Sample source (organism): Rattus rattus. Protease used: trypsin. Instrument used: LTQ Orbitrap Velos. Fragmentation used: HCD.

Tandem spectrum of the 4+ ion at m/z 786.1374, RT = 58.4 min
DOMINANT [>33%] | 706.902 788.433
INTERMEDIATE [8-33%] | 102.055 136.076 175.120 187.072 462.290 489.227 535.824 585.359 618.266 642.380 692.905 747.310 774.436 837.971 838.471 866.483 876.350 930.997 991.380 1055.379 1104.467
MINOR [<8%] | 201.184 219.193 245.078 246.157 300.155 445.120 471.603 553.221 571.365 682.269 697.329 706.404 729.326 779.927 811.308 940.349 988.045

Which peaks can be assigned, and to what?
imm. E 102.055
imm. Y 136.076
y1 175.120
int GE 187.072
int DE 245.078
y2 246.157
int GEL 300.155
b3++ 462.290
y4-CH4SO 489.227
b4++ 535.824
y4 553.221
b5++ 585.359
y5-CH4SO 618.266
b6++ 642.380
y5 682.269
b7++ 706.902
y6-CH4SO 747.310
b8-NH3++ 779.927
b8++ 788.433
y6 811.308
b9++ 837.971
b9++ isotope 838.471
b10++ 866.483
y7-CH4SO 876.350
b11++ 930.997
y7 940.349
y8-CH4SO 991.380
y8 1055.379
y9-CH4SO 1104.467

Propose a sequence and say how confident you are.
[+304.2054]-K[+304.2054]GEFVNEYVGELIDEEEC[+57.0215]M[+15.9949]AR 99%

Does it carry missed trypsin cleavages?
1 in total, after K1.

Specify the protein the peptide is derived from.
Nuclear receptor binding SET domain protein 2 (Nsd2, D4A9J4, Rattus norvegicus), residues 1025 to 1045; it is shared, with other genes numbering 1.

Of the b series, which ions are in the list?
b3, b4, b5, b6, b7, b8, b9, b10 and b11.

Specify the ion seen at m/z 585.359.
m/z 585.359 = b5++; the first 5 residues (KGEFV), charge 2+.